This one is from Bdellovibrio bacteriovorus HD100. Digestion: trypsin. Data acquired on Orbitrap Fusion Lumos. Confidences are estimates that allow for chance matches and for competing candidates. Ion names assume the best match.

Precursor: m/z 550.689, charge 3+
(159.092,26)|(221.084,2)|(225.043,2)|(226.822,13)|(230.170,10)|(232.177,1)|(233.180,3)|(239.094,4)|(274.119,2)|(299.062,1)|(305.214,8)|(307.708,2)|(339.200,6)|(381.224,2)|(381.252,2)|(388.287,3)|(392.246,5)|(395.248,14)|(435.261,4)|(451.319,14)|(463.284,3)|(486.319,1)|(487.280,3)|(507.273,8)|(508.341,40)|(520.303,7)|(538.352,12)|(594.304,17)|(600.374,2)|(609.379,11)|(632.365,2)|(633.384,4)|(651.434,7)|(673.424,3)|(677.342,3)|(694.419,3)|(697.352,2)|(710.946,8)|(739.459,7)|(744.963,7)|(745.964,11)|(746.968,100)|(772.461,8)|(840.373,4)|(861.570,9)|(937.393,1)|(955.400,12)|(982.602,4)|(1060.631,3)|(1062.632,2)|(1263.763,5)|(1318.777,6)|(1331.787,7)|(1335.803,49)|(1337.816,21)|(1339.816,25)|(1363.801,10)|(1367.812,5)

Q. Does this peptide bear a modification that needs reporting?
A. Yes, the peptide bears a TMTpro tag on the N-terminus and a TMTpro tag on K10.

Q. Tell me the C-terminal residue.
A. Lysine, i.e. K.

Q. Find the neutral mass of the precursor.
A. 1649.045 Da = 3 × (m/z − 1.00728).

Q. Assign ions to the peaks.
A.
451.319: y1 +K(tmtpro)
538.352: y2 +S
651.434: y3 +I
861.570: y5 +PI
392.246: b1 +(tmtpro)-S
463.284: b2 +A
520.303: b3 +G
633.384: b4 +L
395.248: b5 2+ +R
600.374: b9 2+
772.461: b5-NH3
435.261: b6-NH3 2+
982.602: b7-NH3
305.214: cleaved tag

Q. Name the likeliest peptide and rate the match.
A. (tmtpro)-SAGLRPIISK(tmtpro), probability 0.99
Probably mixed in: (tmtpro)-SDSMDDWGK(tmtpro) (3+), giving b2 507.273, y2 508.341, b3 594.304, y3 694.419, b5 840.373, b6 955.400